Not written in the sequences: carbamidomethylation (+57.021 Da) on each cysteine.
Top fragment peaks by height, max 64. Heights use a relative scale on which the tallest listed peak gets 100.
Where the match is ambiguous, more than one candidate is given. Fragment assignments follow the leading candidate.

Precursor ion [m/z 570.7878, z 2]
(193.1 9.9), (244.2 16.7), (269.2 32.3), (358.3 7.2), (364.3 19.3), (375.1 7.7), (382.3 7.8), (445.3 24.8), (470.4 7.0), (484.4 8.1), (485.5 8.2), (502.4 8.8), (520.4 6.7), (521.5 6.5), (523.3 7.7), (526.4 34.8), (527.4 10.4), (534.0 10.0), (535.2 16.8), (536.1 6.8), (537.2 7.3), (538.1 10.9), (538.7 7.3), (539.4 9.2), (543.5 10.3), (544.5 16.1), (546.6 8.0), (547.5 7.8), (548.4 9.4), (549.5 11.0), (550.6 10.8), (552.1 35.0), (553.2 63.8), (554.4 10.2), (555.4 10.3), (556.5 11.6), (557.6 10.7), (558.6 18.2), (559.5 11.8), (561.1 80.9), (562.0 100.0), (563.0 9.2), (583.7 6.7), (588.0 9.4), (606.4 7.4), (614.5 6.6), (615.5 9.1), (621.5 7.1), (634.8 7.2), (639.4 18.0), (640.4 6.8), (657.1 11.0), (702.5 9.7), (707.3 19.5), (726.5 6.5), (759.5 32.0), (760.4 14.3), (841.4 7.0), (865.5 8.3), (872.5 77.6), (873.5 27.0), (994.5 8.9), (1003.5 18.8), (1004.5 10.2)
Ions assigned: 375.1 y3 +VEK; 702.5 y6 +PTE; 759.5 y7 +G; 872.5 y8 +L; 1003.5 y9 +M; 502.4 y9²⁺; 269.2 b2 +HM; 382.3 b3 +L; 865.5 b8; 994.5 b9 +E; 358.3 y3-NH3; 364.3 b3-H2O; 562.0 precursor-H2O²⁺; 760.4 y7 iso1; 873.5 y8 iso1; 1004.5 y9 iso1
Rank 1: HMLGPTEVEK, probability 0.99
Modifications: none
Calculated monoisotopic mass: 1139.5645 Da
Mass error: -3.0 ppm
Cleavages seen: 7 of 9
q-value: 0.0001
Residues whose order the peaks leave open: P5-E7

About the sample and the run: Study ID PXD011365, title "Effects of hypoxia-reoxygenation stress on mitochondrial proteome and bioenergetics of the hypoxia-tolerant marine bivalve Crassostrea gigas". Derived from Magallana gigas. Sample conditions: material: gill mitochondria; extract: phosphoprotein-enriched mitochondrial proteins. The sample was digested using trypsin. Fragment masses are of low resolution, good to about 0.5 m/z.